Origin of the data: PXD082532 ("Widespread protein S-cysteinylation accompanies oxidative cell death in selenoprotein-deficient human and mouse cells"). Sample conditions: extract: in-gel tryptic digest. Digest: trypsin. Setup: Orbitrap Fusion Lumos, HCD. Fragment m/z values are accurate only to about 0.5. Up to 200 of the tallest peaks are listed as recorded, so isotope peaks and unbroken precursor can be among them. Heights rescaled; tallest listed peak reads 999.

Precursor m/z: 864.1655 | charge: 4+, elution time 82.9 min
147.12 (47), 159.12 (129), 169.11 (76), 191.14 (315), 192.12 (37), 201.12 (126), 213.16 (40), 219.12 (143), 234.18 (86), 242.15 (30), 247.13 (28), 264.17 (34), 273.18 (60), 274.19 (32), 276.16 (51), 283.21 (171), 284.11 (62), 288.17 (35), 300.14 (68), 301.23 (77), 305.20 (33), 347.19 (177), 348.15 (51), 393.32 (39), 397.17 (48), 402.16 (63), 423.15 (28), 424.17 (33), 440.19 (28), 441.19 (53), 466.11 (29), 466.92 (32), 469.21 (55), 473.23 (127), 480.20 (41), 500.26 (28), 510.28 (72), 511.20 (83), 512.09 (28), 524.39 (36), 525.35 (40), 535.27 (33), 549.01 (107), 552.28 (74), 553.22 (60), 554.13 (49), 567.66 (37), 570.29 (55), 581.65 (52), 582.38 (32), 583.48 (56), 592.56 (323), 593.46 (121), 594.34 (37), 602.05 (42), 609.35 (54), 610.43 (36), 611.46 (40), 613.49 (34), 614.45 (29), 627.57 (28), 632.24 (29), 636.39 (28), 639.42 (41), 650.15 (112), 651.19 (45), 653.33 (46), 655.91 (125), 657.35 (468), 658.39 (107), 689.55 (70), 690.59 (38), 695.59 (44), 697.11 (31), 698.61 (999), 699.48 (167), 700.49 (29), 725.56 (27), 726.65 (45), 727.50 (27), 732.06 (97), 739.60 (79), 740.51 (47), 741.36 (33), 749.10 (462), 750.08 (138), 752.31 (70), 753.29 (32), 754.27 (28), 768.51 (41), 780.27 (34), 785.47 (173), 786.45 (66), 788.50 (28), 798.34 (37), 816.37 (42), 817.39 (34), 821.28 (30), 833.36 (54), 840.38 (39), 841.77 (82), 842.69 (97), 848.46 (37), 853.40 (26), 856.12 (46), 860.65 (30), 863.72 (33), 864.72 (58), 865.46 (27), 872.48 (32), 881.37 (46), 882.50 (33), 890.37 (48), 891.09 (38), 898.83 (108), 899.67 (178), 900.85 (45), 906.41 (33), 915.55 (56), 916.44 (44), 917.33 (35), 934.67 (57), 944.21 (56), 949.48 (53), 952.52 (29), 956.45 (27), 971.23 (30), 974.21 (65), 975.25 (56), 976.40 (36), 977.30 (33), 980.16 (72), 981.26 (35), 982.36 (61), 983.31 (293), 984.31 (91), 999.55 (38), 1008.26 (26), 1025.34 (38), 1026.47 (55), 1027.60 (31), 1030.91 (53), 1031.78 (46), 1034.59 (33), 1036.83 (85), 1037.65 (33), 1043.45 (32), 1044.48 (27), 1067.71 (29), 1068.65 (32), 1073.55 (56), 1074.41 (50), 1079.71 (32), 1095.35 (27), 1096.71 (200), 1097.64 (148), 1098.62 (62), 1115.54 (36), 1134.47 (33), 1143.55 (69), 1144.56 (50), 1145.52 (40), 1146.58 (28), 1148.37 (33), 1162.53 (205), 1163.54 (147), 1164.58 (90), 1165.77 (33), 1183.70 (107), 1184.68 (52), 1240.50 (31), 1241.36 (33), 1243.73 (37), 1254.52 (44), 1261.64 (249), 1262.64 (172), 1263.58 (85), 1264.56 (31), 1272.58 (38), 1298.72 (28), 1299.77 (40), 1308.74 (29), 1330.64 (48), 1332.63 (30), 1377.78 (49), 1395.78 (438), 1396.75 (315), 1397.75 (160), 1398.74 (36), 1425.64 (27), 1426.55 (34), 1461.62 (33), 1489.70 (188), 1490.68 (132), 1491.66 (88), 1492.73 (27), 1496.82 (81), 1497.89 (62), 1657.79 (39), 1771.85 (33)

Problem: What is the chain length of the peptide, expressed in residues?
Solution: The peptide is 31 residues long.

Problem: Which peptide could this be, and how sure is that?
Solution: AFQYVETHGEVC[Nethylmaleimide]PANWTPDSPTIKPSPAASK
Confidence: confident, 98%

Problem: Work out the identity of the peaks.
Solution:
y1	147.12
imm. W	159.12
a2	191.14
b2-H2O	201.12
b2	219.12
y2	234.18
y3	305.20
b3	347.19
y5	473.23
b4	510.28
y11++	549.01
y12++	592.56
b5	609.35
y19+++	655.91
y7	657.35
y7 13C	658.39
y14++	698.61
y20+++	732.06
y15++	749.10
y8	785.47
y8 13C	786.45
y16++	841.77
y17++	898.83
y19++	983.31
y10	999.55
y28+++	1036.83
y11	1096.71
y11 13C	1097.64
b10	1162.53
b10 13C	1163.54
y12	1183.70
y12 13C	1184.68
b11	1261.64
b11 13C	1262.64
y13	1298.72
y14-H2O	1377.78
y14	1395.78
y14 13C	1396.75
b12	1489.70
b12 13C	1490.68
y15	1496.82
y15 13C	1497.89
b14	1657.79
b15	1771.85

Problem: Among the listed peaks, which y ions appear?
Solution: y1, y2, y3, y5, y7, y8, y10, y11, y12, y13, y14, y15, y16, y17, y19, y20 and y28.

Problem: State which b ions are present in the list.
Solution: b2, b3, b4, b5, b10, b11, b12, b14 and b15.

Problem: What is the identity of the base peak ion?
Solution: The signal at m/z 698.61 is annotated y14++: the last 14 residues (PDSPTIKPSPAASK), charge 2+.